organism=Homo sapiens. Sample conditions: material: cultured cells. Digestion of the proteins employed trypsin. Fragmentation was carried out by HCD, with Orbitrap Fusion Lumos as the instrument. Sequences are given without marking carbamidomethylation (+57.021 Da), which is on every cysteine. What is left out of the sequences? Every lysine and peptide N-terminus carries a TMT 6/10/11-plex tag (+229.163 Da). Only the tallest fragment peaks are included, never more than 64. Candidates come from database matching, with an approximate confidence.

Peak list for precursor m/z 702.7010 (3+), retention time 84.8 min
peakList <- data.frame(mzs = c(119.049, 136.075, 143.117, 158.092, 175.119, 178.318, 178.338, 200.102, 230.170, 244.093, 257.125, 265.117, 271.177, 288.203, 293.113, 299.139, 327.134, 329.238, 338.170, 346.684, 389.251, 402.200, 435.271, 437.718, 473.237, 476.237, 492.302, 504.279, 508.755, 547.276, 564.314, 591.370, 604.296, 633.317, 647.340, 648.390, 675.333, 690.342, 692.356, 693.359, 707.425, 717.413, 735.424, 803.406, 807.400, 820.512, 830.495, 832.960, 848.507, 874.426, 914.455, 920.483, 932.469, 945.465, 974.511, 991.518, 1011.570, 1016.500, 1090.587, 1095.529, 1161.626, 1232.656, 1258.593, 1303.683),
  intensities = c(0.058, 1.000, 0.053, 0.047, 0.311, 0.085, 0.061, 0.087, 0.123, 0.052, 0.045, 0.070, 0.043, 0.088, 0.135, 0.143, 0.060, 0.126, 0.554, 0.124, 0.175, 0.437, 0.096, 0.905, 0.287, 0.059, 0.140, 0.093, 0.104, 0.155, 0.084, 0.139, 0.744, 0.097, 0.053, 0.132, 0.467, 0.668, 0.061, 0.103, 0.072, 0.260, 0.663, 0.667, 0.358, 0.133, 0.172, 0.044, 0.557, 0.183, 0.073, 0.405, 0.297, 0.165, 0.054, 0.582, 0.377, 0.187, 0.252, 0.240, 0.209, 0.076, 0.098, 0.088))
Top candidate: DMAGAQAAAVALNEEFLR (99%)
PTMs: only the fixed ones
Chemical formula: C88[13C]4H149N24[15N]O29S
Calculated mass: 2105.0778 Da
Mass error: +1.6 ppm
Share of listed intensity explained: 34%
Backbone bonds with an ion: 15 of 17
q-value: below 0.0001
Source protein: Desmoglein-2 (DSG2, Q14126)
Measured neutral mass: 2105.081 Da
Peak annotations: 604.296 [b4]; 991.518 [y8]; 675.333 [b5]; 920.483 [y7]; 807.400 [y6]; 175.119 [y1]; 1090.587 [y9]; 1161.626 [y10]; 1016.500 [b9]; 874.426 [b7]; 945.465 [b8]; 547.276 [b3]; 230.170 [tag ion]; 693.359 [y5]; 435.271 [y3]; 288.203 [y2]; 200.102 [int(AQ)]; 564.314 [y4]; 1232.656 [y11]; 476.237 [b2]; 647.340 [a5]; 244.093 [int(NE)]; 158.092 [y1-NH3]; 257.125 [int(GAQ)]; 271.177 [y2-NH3]